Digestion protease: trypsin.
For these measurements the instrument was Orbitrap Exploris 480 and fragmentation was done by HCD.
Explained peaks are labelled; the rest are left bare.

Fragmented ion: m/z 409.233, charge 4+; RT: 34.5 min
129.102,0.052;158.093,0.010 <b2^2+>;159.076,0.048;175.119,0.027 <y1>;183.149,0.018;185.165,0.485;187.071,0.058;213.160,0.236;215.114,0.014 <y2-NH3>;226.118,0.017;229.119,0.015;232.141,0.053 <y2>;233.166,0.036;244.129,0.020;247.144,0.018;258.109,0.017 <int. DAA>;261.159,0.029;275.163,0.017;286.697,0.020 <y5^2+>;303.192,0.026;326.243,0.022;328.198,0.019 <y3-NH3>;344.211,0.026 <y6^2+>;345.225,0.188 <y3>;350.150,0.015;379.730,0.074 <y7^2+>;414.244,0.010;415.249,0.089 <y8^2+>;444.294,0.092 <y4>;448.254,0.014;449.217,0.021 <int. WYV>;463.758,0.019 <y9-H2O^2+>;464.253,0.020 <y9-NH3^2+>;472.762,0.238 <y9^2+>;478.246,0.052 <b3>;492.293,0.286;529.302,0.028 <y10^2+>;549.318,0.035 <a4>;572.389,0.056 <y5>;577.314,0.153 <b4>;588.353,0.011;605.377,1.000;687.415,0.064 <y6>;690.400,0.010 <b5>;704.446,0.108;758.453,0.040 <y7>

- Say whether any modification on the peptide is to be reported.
  No, none.

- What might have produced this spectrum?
  KWYVIDAADKVLGR - near certain
Probable co-eluting peptide: LVLFLGR, charge 2, m/z 409.27; its peaks: b2 213.160, b3 326.243, y4 492.293, y5 605.377, y6 704.446